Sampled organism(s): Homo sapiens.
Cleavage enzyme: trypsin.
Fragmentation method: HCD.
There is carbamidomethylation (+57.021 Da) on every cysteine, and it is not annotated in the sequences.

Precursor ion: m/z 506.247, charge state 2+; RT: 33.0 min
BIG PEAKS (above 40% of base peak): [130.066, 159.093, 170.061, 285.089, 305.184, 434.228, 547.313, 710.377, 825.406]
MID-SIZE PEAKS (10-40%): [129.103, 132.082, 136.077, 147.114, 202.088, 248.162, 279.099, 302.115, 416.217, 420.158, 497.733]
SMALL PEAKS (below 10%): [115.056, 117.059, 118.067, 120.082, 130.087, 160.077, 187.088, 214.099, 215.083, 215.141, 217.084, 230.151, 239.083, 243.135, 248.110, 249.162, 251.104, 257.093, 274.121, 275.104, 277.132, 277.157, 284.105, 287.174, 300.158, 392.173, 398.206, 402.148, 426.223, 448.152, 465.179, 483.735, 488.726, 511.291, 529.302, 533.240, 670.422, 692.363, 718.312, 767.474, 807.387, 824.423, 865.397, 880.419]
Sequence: WN[+0.9840]YIEGTK
Probability correct: 0.99
Theoretical neutral mass: 1010.4709 Da; Matched intensity: 68%; Protein match: Beta-Ala-His dipeptidase (CNDP1, Q96KN2); Order not fixed by the main ion series: none
Ion assignments:
129.10	y1-H2O
130.09	y1-NH3
136.08	immonium Y
147.11	y1
159.09	immonium W
215.14	internal IE-CO
230.15	y2-H2O
243.14	internal IE
248.16	y2
249.16	internal YI-CO
251.10	internal N[+0.9840]Y-CO
274.12	a2
277.16	internal YI
279.10	internal N[+0.9840]Y
284.11	b2-H2O
285.09	b2-NH3
287.17	y3-H2O
300.16	internal IEG
302.12	b2
305.18	y3
416.22	y4-H2O
434.23	y4
448.15	b3-NH3
465.18	b3
497.73	precursor-NH3^2
529.30	y5-H2O
547.31	y5
692.36	y6-H2O
710.38	y6
807.39	y7-H2O
825.41	y7